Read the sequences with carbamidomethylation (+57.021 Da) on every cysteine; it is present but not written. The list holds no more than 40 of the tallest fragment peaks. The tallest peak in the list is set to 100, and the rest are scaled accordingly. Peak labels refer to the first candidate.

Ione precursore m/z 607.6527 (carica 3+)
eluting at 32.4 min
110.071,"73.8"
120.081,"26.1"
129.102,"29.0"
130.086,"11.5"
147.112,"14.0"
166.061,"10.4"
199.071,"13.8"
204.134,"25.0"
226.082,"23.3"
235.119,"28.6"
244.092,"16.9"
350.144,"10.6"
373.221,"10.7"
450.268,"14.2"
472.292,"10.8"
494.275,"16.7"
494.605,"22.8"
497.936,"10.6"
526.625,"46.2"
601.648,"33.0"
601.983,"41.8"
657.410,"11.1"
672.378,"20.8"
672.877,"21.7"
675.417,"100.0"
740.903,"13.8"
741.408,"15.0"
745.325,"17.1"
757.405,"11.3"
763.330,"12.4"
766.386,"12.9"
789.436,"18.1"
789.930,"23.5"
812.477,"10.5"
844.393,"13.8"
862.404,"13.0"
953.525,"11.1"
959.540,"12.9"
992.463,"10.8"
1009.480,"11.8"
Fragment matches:
147.11  y(1) +K
204.13  y(2) +G
450.27  y(4) +FV
675.42  y(6) +PK
812.48  y(7) +H
959.54  y(8) +F
672.38  y(12)^2
740.90  y(13)^2 +H
494.28  y(13)^3
789.44  y(14)^2 +P
526.63  y(14)^3
244.09  b(2) +EN
763.33  b(7)
862.40  b(8) +V
1009.48  b(9) +F
129.10  y(1)-18
130.09  y(1)-17
226.08  b(2)-18
745.33  b(7)-18
844.39  b(8)-18
601.65  precursor-18^3
601.98  precursor-17^3
235.12  int(PH)
350.14  int(PHD)
373.22  int(PKF)
472.29  int(PKFV)
110.07  imm. H
120.08  imm. F
494.61  y(13)^3 isotope
672.88  y(12)^2 isotope
741.41  y(13)^2 isotope
789.93  y(14)^2 isotope
Candidate: ENPHDAVVFHPKFVGK
Certainty: confident, 99%
Mods: none
Elemental formula: C85H125N23O22
Theoretical neutral mass: 1819.9370 Da
Matched intensity: 89%
Organism: Homo sapiens
Precursor neutral mass: 1819.936 Da
Residues the ladder does not order: E1-N2, D5-V7, P11-K12, F13-V14

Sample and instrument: The biological source of the sample is Homo sapiens. Cleaved with trypsin. How were the ions fragmented? By HCD.